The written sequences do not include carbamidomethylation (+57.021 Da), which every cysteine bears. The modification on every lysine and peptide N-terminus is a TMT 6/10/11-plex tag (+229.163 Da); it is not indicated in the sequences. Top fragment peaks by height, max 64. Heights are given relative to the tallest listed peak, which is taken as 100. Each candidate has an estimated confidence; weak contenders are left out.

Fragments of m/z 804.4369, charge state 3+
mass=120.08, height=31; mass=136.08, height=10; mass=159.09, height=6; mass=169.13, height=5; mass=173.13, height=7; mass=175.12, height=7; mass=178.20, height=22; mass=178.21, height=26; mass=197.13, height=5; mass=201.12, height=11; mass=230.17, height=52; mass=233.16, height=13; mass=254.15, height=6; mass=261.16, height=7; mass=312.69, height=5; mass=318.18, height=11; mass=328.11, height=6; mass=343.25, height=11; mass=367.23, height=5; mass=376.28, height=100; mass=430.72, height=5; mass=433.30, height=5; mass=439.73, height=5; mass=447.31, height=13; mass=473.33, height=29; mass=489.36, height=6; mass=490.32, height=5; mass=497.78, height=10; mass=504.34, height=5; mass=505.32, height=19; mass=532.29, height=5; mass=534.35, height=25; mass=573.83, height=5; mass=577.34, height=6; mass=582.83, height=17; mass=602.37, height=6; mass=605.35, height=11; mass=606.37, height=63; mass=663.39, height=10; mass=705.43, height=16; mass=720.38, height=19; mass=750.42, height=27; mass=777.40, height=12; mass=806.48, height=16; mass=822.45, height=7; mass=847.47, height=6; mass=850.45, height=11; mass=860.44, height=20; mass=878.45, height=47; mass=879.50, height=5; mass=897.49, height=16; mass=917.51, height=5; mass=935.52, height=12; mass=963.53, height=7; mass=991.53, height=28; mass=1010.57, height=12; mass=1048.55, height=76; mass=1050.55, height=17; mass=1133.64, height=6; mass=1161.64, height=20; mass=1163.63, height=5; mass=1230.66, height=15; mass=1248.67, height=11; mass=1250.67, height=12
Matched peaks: 376.28 is y1 +K | 505.32 is y2 +E | 606.37 is y3 +T | 705.43 is y4 +V | 806.48 is y5 +T | 935.52 is y6 +E | 1050.55 is y7 +D | 1163.63 is y8 +L | 1250.67 is y9 +S | 343.25 is b1 +L | 490.32 is b2 +F | 605.35 is b3 +D | 720.38 is b4 +D | 777.40 is b5 +G | 878.45 is b6 +T | 991.53 is b7 +L | 1048.55 is b8 +G | 1161.64 is b9 +I | 1248.67 is b10 +S | 917.51 is y6-18 | 860.44 is b6-18 | 1230.66 is b10-18 | 850.45 is a6 | 963.53 is a7 | 1133.64 is a9 | 173.13 is internal IS-28 | 201.12 is internal IS | 120.08 is Imm-F | 230.17 is whole tag
Sequence: LFDDGTLGISLDETVTEK
Match confidence: 99%
Share of listed intensity explained: 65% | Bond coverage: 17 of 17 | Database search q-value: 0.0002 | Order not fixed by the main ion series: none

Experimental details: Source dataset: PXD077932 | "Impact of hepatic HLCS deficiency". Source species: Mus musculus. Conditions of this sample: run type: fraction series; material: liver; genotype: Hlcs floxed; time: 24 h fasted; tmt mix: eGFP-injected control and iCre-injected Hlcs liver knockout; fraction: 4. Enzyme used for proteolysis: trypsin. Fragmentation: HCD; instrument: Orbitrap Fusion Lumos.